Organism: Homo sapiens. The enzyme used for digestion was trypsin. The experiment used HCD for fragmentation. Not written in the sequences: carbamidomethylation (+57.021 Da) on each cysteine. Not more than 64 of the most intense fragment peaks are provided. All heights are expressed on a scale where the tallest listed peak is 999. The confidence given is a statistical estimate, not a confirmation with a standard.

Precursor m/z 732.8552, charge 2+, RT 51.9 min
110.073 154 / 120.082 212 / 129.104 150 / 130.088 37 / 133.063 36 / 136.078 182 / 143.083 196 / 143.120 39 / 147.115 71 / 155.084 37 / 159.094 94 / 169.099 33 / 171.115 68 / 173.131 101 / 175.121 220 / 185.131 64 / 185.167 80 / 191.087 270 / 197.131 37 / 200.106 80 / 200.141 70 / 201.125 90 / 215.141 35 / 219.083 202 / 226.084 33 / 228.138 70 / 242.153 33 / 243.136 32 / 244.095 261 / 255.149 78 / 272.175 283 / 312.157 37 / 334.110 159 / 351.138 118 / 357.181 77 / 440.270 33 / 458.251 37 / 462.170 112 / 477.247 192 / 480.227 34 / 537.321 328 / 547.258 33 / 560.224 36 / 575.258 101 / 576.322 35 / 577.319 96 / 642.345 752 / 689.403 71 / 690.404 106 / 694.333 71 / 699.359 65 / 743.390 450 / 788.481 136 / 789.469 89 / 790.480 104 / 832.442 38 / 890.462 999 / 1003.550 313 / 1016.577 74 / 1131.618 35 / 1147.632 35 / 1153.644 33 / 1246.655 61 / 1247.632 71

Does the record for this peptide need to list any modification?
The answer is no.

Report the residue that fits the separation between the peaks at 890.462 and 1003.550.
The difference is 113.088, which corresponds to leucine or isoleucine (L/I), residue mass 113.084.

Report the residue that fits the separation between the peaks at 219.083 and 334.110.
The residue matching the gap of 115.027 is aspartate (D), residue mass 115.027.

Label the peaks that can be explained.
175.121 y1, 272.175 y2, 458.251 y3, 642.345 y5, 743.390 y6, 890.462 y7, 1003.550 y8, 1131.618 y9, 219.083 b2, 334.110 b3, 462.170 b4, 575.258 b5, 255.149 y2-NH3, 191.087 a2, 547.258 a5, 242.153 int. QL, 244.095 int. DQ, 357.181 int. DQL, 120.082 imm F, 159.094 imm W

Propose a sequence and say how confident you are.
1) SMDQLFTPSWPR (prob. 99%)

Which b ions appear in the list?
b2, b3, b4 and b5.

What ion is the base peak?
Ion y7 is the peak at m/z 890.462: the last 7 residues (FTPSWPR), charge 1+.